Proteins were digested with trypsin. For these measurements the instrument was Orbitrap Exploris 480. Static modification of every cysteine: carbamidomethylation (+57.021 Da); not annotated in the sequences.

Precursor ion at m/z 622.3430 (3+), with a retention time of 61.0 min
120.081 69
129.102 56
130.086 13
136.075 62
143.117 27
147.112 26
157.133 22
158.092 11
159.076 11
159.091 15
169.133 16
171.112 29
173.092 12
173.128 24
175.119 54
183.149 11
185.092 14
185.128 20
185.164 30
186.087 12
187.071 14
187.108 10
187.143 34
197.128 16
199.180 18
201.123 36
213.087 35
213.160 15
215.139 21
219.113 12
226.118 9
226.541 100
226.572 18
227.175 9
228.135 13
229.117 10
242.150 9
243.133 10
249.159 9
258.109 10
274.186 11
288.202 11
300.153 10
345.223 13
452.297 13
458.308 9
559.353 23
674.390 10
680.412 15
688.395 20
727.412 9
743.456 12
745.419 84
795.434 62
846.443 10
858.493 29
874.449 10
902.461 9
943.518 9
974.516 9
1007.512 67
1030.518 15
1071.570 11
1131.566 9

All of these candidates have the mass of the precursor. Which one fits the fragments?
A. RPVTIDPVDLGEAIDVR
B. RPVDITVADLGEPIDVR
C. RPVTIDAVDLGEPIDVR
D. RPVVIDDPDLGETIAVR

The answer is D. Count the b and y ions that match: 2 for A, 2 for B, 2 for C and 12 for D.

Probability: 0.99
Annotated peaks: y1-NH3+ 158.09, y1+ 175.12, y2+ 274.19, LGE internal 300.15, y3+ 345.22, b4+ 452.30, y4+ 458.31, y5+ 559.35, b6+ 680.41, y6+ 688.40, y7-H2O+ 727.41, y7+ 745.42, b7+ 795.43, y16-NH3++ 846.44, y8+ 858.49, b9+ 1007.51